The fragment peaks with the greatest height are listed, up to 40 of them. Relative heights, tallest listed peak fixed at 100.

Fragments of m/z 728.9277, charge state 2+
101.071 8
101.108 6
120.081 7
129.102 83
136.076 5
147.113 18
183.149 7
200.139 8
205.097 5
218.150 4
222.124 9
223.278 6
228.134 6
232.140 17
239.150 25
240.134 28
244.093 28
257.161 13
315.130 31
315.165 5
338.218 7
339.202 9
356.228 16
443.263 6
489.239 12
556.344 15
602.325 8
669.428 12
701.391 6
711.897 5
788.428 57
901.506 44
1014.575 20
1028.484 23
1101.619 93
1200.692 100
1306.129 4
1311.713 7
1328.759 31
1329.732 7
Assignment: KQVSLLSVLQEGR - 0.99
Mods: none
Theoretical neutral mass: 1455.8409 Da
Precursor error: -0.1 ppm
Bond coverage: 10 of 12
Protein: Putative Mg-chelatase subunit (NVIE_008220, A0A060HIB4)
Taxon: Nitrososphaera viennensis
Order not shown by the fragments: Q10-E11, G12-R13
Annotation: {"232.140": "y2", "489.239": "y4", "602.325": "y5", "701.391": "y6", "788.428": "y7", "901.506": "y8", "1101.619": "y10", "1200.692": "y11", "1328.759": "y12", "257.161": "b2", "356.228": "b3", "443.263": "b4", "556.344": "b5", "669.428": "b6", "1311.713": "y12-NH3", "239.150": "b2-H2O", "240.134": "b2-NH3", "338.218": "b3-H2O", "339.202": "b3-NH3", "101.108": "a1", "200.139": "internal-QV-CO", "228.134": "internal-QV", "315.130": "internal-QEG", "315.165": "internal-QVS", "101.071": "immonium Q"}

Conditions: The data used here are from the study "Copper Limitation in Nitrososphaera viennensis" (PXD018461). Derived from Nitrososphaera viennensis EN76. Sample details: strain: EN76; material: cells; treatment: copper limitation (TETA chelator); time: 13 days; extract: TRIzol protein extract. The digestion used trypsin. Source instrument: Q Exactive Plus. The peak lists were processed by MaxQuant, which moves fragments of known charge to their 1+ m/z.